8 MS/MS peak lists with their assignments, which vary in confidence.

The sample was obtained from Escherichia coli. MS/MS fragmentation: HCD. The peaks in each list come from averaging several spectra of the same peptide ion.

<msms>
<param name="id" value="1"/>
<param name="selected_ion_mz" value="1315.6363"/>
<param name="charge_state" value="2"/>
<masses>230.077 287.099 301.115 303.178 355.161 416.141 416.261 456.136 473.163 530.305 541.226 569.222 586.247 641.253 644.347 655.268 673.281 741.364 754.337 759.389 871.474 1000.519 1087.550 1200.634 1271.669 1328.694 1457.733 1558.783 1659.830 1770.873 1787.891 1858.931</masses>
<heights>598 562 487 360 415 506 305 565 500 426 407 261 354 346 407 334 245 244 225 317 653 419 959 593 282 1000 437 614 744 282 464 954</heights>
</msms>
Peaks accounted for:
mz,ion
303.178,y2
416.261,y3
530.305,y4
644.347,y5
871.474,y7
1000.519,y8
1087.550,y9
1200.634,y10
1271.669,y11
1328.694,y12
1457.733,y13
1558.783,y14
1659.830,y15
1787.891,y16
1858.931,y17
301.115,b3
416.141,b4
473.163,b5
586.247,b6
673.281,b7
741.364,y6-NH3
1770.873,y16-NH3
456.136,b5-NH3
569.222,b6-NH3
655.268,b7-H2O
754.337,b8-H2O
230.077,internal ND
287.099,internal NDG
Suggested sequence: N(deam)ANDGISVAQTTEGALSEINNNLQR - 0.70; NAN(deam)DGISVAQTTEGALSEINNNLQR - 0.30
From protein: Flagellin (fliC, P04949)

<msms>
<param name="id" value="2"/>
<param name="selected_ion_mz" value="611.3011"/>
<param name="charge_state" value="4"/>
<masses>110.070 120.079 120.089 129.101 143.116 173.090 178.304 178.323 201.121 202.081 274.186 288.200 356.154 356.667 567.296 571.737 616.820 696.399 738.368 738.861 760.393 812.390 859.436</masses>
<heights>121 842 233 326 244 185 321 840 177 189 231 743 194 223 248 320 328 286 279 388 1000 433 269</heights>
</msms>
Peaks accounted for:
mz,ion
288.200,y2
760.393,y6
567.296,y9^2+
616.820,y10^2+
738.368,y12^2+
202.081,b2
696.399,y6-CH4SO
356.154,b4-H2O
173.090,internal TA
120.079,immonium F
738.861,y12^2+ M+1
Suggested sequence: NSTAMLTTFNEVNMKPIM(ox)DLR - 0.85
From protein: Dihydrolipoyllysine-residue succinyltransferase component of 2-oxoglutarate dehydrogenase complex (sucB, P0AFG6)

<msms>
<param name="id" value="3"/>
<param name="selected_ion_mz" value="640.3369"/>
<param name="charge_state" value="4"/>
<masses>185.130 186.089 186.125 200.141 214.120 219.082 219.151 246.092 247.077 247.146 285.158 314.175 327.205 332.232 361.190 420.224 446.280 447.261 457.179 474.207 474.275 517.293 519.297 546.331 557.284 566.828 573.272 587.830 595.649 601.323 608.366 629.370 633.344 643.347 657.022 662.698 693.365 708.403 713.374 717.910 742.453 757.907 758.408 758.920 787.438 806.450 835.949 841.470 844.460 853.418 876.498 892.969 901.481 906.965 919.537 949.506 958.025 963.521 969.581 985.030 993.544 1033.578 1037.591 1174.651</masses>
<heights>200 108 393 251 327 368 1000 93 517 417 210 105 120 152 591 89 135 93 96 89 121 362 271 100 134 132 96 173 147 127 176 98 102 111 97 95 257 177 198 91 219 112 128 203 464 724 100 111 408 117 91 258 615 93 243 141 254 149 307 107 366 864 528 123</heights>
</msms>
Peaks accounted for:
mz,ion
420.224,y4
557.284,y5
713.374,y7
841.470,y8
1037.591,y10
519.297,y10^2+
1174.651,y11
587.830,y11^2+
708.403,y13^2+
758.920,y14^2+
787.438,y15^2+
844.460,y16^2+
901.481,y17^2+
601.323,y17^3+
958.025,y18^2+
993.544,y19^2+
662.698,y19^3+
247.077,b2
474.207,b4
573.272,b5
643.347,y12-NH3^2+
835.949,y16-NH3^2+
892.969,y17-NH3^2+
949.506,y18-NH3^2+
985.030,y19-NH3^2+
457.179,b4-NH3
219.082,a2
185.130,internal AL
186.125,internal KG
214.120,internal NV
285.158,internal NVA
327.205,internal INV
Suggested sequence: N(deam)MINVALNNGTLQHPVKGVHTGSR - 0.65; NMIN(deam)VALNNGTLQHPVKGVHTGSR - 0.35
From protein: Small ribosomal subunit protein uS5 (rpsE, P0A7W1)

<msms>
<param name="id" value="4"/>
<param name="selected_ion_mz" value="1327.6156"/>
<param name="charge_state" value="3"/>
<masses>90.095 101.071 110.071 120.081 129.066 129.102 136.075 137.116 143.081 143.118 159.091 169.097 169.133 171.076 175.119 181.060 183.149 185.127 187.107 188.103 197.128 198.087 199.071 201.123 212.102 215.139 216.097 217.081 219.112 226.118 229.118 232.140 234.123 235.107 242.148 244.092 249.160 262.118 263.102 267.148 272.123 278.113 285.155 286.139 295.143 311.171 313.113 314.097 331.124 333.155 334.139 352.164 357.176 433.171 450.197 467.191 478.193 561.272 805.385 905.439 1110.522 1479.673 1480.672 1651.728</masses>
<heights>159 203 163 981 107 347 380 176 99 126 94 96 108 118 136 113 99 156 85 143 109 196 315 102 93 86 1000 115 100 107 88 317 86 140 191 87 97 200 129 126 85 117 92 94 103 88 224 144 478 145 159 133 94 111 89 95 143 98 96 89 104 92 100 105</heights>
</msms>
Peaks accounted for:
mz,ion
175.119,y1
232.140,y2
805.385,y8
1110.522,y11
1480.672,y15
1651.728,y17
216.097,b2
331.124,b3
478.193,b4
198.087,b2-H2O
199.071,b2-NH3
313.113,b3-H2O
314.097,b3-NH3
188.103,a2
450.197,a4
201.123,internal VT
212.102,internal NP
217.081,internal TD
219.112,internal FA
234.123,internal NF-CO
235.107,internal DF-CO
244.092,internal GEG
262.118,internal NF
263.102,internal DF
267.148,internal FF-CO
272.123,internal VDG
285.155,internal GLN
286.139,internal DGL
295.143,internal FF
333.155,internal NFA
334.139,internal EGF
352.164,internal FFG
467.191,internal DFFG
101.071,immonium Q
120.081,immonium F
136.075,immonium Y
Suggested sequence: NTDFFGLVDGLNFAVQYQGKN(deam)GNPSGEGFTSGVTNN(deam)GR - 0.35; NTDFFGLVDGLN(deam)FAVQYQGKNGNPSGEGFTSGVTNN(deam)GR - 0.10; NTDFFGLVDGLNFAVQYQGKN(deam)GN(deam)PSGEGFTSGVTNNGR - 0.05

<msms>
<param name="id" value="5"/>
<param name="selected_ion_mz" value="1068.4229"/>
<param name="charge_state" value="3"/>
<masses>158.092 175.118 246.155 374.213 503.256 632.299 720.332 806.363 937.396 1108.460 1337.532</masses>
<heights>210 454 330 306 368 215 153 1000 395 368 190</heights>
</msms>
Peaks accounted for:
mz,ion
175.118,y1
246.155,y2
374.213,y3
503.256,y4
632.299,y5
806.363,y7
937.396,y8
1108.460,y10
1337.532,y13
158.092,a2
Suggested sequence: NASNDGSEGMLGAGTGM(ox)DANGGN(deam)GNMSSEEQAR - 0.45; NASNDGSEGM(ox)LGAGTGMDANGGN(deam)GNMSSEEQAR - 0.40
From protein: Peptidoglycan-associated lipoprotein (pal, P0A912)

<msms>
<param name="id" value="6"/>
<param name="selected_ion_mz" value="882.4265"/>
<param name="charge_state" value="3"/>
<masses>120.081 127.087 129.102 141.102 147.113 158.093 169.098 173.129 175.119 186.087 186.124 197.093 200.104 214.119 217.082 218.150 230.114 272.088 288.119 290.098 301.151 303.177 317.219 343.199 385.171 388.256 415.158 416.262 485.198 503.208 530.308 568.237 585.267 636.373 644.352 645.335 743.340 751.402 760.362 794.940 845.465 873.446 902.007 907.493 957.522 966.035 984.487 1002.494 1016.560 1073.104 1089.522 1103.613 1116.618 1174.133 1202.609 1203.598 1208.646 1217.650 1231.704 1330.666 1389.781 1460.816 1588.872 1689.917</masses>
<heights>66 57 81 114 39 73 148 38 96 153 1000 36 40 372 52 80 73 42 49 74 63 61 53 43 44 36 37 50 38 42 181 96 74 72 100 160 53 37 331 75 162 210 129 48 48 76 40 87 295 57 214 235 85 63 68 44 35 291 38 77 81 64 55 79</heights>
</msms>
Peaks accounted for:
mz,ion
175.119,y1
303.177,y2
416.262,y3
530.308,y4
645.335,y5
760.362,y6
873.446,y7
1002.494,y8
1089.522,y9
1202.609,y10
1330.666,y12
186.087,b2
415.158,b4
585.267,b6
984.487,b10
743.340,y6-NH3
568.237,b6-NH3
158.093,a2
288.119,internal TEG
301.151,internal AQT
1203.598,y10 M+1
Suggested sequence: NANDGISLAQTTEGALSEIN(deam)N(deam)NLQR - 0.90; NANDGISLAQTTEGALSEIN(deam)NN(deam)LQR - 0.10

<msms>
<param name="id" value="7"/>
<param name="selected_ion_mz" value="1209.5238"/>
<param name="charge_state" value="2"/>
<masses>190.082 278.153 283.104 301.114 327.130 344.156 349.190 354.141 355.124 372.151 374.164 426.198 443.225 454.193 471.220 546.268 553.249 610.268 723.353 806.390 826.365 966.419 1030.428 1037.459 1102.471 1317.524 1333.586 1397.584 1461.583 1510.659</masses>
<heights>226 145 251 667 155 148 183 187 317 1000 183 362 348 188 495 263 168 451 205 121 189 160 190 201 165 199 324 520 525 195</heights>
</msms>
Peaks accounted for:
mz,ion
278.153,y2
349.190,y3
553.249,y5
610.268,y6
723.353,y7
1317.524,y12
1461.583,y14
301.114,b3
372.151,b4
471.220,b5
546.268,y6-CH4SO
806.390,y8-CH4SO
966.419,y9-CH4SO
1037.459,y10-CH4SO
1397.584,y14-CH4SO
1510.659,y15-CH4SO
283.104,b3-H2O
354.141,b4-H2O
355.124,b4-NH3
454.193,b5-NH3
826.365,b9-H2O
344.156,a4
443.225,a5
374.164,internal GTNT
Suggested sequence: N(deam)GQAVGTNTIGSSEAC(cam)M(ox)LGGM(ox)AMK - 0.85

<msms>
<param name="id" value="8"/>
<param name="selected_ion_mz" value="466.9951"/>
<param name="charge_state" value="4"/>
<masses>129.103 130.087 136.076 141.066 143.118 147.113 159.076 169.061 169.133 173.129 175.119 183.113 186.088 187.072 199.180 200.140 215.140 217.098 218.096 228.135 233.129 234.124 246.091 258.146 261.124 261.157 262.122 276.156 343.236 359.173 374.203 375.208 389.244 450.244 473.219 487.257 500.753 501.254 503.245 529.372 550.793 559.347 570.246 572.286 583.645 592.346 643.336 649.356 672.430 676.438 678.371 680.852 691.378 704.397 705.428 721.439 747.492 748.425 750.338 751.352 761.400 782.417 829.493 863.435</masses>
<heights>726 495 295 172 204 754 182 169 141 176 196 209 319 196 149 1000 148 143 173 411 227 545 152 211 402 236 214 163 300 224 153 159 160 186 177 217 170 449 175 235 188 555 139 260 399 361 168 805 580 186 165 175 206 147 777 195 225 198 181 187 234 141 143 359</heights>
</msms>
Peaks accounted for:
mz,ion
147.113,y1
343.236,y3
721.439,y6
246.091,b2
359.173,b3
473.219,b4
572.286,b5
129.103,y1-H2O
130.087,y1-NH3
218.096,a2
Suggested sequence: NMINVALN(deam)N(deam)GTLQHPVK - 0.98
From protein: Small ribosomal subunit protein uS5 (rpsE, P0A7W1)